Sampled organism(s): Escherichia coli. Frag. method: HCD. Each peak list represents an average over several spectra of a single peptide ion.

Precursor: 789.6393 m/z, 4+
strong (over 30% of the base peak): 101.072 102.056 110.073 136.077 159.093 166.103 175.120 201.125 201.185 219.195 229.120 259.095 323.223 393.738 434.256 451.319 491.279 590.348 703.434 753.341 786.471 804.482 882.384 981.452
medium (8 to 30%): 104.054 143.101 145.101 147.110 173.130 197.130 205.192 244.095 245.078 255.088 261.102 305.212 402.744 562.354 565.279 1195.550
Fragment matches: 175.12: y1 | 565.28: y4 | 753.34: y6 | 882.38: y7 | 981.45: y8 | 1195.55: y10 | 434.26: b1 | 491.28: b2 | 590.35: b3 | 703.43: b4 | 804.48: b5 | 786.47: b5-H2O | 562.35: a3 | 173.13: int(TV-CO) | 201.13: int(TV) | 229.12: int(VE) | 244.10: int(QD) | 245.08: int(ED) | 101.07: Q immonium | 102.06: E immonium | 104.05: M immonium | 305.21: intact tag
Proposed peptide: (+304.21)-EGVITVEDGTGLQDELDVVEGMQFDR
Conf.: 0.90
PTMs: an iTRAQ 8-plex tag on the N-terminus
Calculated monoisotopic mass: 3154.5283 Da
Species: Escherichia coli
Residues whose order the peaks leave open: V6-L16, D17-V18, G21-M22, Q23-D25